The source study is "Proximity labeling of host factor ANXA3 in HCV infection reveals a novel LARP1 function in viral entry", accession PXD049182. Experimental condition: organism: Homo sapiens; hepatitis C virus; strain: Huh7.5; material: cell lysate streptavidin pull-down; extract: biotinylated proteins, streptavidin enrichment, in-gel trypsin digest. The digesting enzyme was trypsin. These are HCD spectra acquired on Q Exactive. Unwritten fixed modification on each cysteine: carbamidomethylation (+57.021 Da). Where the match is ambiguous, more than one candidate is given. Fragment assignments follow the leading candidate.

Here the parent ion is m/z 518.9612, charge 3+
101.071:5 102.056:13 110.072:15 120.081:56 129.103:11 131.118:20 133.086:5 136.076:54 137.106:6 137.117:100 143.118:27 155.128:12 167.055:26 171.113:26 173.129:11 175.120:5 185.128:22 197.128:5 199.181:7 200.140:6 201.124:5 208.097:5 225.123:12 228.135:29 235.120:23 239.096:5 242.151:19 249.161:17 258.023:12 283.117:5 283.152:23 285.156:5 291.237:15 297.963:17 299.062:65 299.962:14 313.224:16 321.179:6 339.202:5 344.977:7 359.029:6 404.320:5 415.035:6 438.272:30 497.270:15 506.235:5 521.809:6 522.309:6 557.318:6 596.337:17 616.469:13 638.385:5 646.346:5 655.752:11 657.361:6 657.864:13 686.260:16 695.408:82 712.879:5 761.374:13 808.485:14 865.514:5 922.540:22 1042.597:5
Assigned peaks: imm Q 101.071, imm E 102.056, imm H 110.072, y1 185.128, b2-NH3 225.123, b2 242.151, y3 339.202, y5 497.270, y10²⁺ 521.809, y10²⁺+i 522.309, y11²⁺ 557.318, y6 596.337, b13²⁺ 657.361, y7 695.408, y14-NH3²⁺ 712.879, y8 808.485, y10 1042.597
Candidate: LQAEAPHIVVGTPGR(+10) (confidence 99%)
Modifications: a heavy SILAC label on R15; Theoretical neutral mass: 1553.8553 Da; Bond coverage: 10 of 14; Stretches of unproven order: L1-Q2, A3-E4, P6-H7, G11-T12